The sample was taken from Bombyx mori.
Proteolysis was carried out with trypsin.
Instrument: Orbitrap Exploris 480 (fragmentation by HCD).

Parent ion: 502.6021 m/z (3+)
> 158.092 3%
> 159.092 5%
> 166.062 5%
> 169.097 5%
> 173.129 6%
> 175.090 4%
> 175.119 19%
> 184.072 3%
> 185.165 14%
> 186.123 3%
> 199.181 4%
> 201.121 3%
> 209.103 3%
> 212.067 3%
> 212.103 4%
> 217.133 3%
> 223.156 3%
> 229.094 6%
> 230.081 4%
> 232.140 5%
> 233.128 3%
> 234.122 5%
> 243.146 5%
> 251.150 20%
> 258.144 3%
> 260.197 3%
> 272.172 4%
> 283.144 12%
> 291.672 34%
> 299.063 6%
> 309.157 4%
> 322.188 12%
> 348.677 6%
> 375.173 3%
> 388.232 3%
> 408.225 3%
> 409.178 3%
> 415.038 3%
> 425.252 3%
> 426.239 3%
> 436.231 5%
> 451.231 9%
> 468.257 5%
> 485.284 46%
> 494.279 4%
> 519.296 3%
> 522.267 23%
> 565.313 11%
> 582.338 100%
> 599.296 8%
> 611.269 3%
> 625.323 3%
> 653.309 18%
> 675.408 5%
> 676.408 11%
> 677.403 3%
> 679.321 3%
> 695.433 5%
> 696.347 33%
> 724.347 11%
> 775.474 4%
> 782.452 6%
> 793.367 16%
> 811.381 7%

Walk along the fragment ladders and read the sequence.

The precursor at m/z 502.6021, charge 3+, has a neutral mass of 1504.784 Da.

Beginning at water plus a proton (19.018), read the y ions from the C-terminus:
y1 175.119: +156.101 = R
y3 388.232: +213.113 = a mass that would fit G + R, or N + V
y4 485.284: +97.052 = P
y5 582.338: +97.054 = P
y7 782.452: +200.114 = a mass that would fit L/I + S, or T + V
Subtract the last y ion from the whole peptide (MH+): 723.34 = an unread stretch

b ladder as read from the N-terminus, with a proton (1.007) as the base:
b2 251.150: +250.143 = a mass that would fit H + L/I
b3 322.188: +71.038 = A
b4 451.231: +129.043 = E
b5 522.267: +71.036 = A
b6 653.309: +131.042 = M
b7 724.347: +71.038 = A
b8 811.381: +87.034 = S

The complement of y 582.338 lies 113.08 from b 811.381: L/I

Result: (250.143 Da)AEAMASLPP(213.113 Da)R, incomplete where a mass is shown. Mass does not tell L from I, so L stands for either.

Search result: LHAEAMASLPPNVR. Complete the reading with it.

- LH: calculated 250.143, observed 250.143
- NV: calculated 213.111, observed 213.113
Whole peptide: calculated 1504.782 Da, measured 1504.784.

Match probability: 99%
Annotation: 175.12 (y1 +R); 388.23 (y3 +NV); 485.28 (y4 +P); 243.15 (y4^2); 582.34 (y5 +P); 291.67 (y5^2); 782.45 (y7 +SL); 251.15 (b2 +LH); 322.19 (b3 +A); 451.23 (b4 +E); 522.27 (b5 +A); 653.31 (b6 +M); 724.35 (b7 +A); 811.38 (b8 +S); 158.09 (y1-17); 468.26 (y4-17); 565.31 (y5-17); 793.37 (b8-18); 223.16 (a2); 696.35 (a7); 209.10 (int HA); 212.10 (int PN); 309.16 (int PPN); 408.23 (int PPNV)